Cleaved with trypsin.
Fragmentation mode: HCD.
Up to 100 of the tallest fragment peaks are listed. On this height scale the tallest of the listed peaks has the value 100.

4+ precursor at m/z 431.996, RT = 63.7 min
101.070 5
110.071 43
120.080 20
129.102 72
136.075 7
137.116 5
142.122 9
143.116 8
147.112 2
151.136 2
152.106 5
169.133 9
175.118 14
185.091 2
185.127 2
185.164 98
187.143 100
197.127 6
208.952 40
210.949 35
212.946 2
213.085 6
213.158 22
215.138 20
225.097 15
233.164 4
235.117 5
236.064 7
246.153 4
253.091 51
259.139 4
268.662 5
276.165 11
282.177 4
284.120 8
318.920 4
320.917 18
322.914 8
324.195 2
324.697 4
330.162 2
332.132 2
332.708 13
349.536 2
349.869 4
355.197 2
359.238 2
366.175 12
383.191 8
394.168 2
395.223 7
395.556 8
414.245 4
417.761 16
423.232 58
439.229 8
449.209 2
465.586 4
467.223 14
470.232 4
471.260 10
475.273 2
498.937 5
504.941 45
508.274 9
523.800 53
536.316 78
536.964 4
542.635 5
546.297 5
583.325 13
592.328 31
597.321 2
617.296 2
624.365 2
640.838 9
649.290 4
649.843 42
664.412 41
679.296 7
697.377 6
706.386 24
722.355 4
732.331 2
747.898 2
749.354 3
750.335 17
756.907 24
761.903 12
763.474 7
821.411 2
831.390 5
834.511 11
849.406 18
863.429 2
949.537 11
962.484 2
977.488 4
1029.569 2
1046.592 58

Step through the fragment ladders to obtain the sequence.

In neutral form, the 4+ precursor at m/z 431.996 has a mass of 1723.955 Da.

The y ladder begins at 19.018 (water plus a proton) and is read from the C-terminus:
y1 175.118: +156.100 = R
y2 276.165: +101.047 = T
y3 423.232: +147.067 = F
y4 536.316: +113.084 = L/I
y5 664.412: +128.096 = K
y6 763.474: +99.062 = V
y7 834.511: +71.037 = A
y8 949.537: +115.026 = D
y9 1046.592: +97.055 = P
Going from the last y ion to the whole peptide (MH+): 678.37 = a gap, not read here

b series, read from the N-terminus, starting from a proton (1.007):
b2 213.158: +212.151 = a gap that fits L/I + V (order open)
b(n) 962.484: +749.326 = a gap, not read here

Between the cleavages of b 213.158 and y 1046.592, by the precursor mass: 466.22 = a gap, not read here

What the steps support is [212.151][466.22]PDAVKLFTR; they leave the rest open. I and L are not distinguished.

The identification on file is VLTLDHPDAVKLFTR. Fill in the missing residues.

VL accounts for the 212.151 gap (calc. 212.152).
TLDH accounts for the 466.22 gap (calc. 466.218).
The peptide's calculated mass is 1723.962 Da.

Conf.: secure
Annotation: imm H (110.071); imm F (120.080); y1 (175.118); PD-CO internal (185.091); a2 (185.164); LT-CO internal (187.143); LT-H2O internal (197.127); PD internal (213.085); b2 (213.158); LT internal (215.138); DH-CO internal (225.097); HP internal (235.117); DH internal (253.091); y2-NH3 (259.139); y4²⁺ (268.662); y2 (276.165); PDA internal (284.120); y5-NH3²⁺ (324.195); TLD internal (330.162); y5²⁺ (332.708); y9³⁺ (349.536); LDH internal (366.175); PDAV internal (383.191); y10³⁺ (395.223); y10³⁺ iso1 (395.556); y7²⁺ (417.761); y3 (423.232); TLDH internal (467.223); y12³⁺ (471.260); y8²⁺ (475.273); y13³⁺ (504.941); y9²⁺ (523.800); y4 (536.316); y14³⁺ (542.635); y10-H2O²⁺ (583.325); y10²⁺ (592.328); PDAVKL internal (624.365); y11-H2O²⁺ (640.838); y11²⁺ (649.843); y5 (664.412); y12-H2O²⁺ (697.377); y12²⁺ (706.386); y13-H2O²⁺ (747.898); y13²⁺ (756.907); y6 (763.474); y7 (834.511); y8 (949.537); b9 (962.484); y9-NH3 (1029.569); y9 (1046.592)